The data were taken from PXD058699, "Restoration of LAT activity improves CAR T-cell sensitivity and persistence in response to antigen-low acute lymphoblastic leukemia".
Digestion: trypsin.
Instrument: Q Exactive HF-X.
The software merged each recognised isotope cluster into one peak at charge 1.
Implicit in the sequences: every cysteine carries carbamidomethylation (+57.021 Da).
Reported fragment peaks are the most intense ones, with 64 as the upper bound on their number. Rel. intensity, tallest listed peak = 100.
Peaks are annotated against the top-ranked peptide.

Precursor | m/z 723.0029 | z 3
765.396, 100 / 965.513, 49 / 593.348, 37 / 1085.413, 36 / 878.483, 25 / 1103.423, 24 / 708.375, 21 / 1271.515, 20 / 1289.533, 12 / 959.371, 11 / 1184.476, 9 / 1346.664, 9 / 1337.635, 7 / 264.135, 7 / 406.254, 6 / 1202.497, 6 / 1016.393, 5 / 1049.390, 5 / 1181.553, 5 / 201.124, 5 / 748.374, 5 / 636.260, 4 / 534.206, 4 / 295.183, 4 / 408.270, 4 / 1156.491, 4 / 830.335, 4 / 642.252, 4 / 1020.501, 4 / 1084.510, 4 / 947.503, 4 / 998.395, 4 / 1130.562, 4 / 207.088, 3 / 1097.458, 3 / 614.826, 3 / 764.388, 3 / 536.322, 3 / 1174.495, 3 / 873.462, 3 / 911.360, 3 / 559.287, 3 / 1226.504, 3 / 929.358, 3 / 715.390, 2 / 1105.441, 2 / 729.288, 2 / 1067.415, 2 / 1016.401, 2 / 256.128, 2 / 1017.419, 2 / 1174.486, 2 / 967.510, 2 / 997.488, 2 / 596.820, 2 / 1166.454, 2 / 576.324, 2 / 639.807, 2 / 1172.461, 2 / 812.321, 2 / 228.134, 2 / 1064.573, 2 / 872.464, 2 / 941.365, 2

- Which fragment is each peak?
  y2 at 295.183 | y3 at 408.270 | y4 at 536.322 | y5 at 593.348 | y6 at 708.375 | y7 at 765.396 | y8 at 878.483 | y9 at 965.513 | y10 at 1064.573 | b7 at 642.252 | b8 at 729.288 | b9 at 830.335 | b10 at 959.371 | b11 at 1016.393 | b12 at 1103.423 | b13 at 1202.497 | b14 at 1289.533 | y5-NH3 at 576.324 | y7-NH3 at 748.374 | y9-H2O at 947.503 | b9-H2O at 812.321 | b10-H2O at 941.365 | b11-H2O at 998.395 | b12-H2O at 1085.413 | b13-H2O at 1184.476 | b14-H2O at 1271.515 | b14-H2O++ at 636.260 | a13 at 1174.495 | int(SL) at 201.124 | int(LN) at 228.134

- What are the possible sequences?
  SSGGSEHSTEGSVSLGDGQLNR[+6.0201]
Confidence in the match: 0.99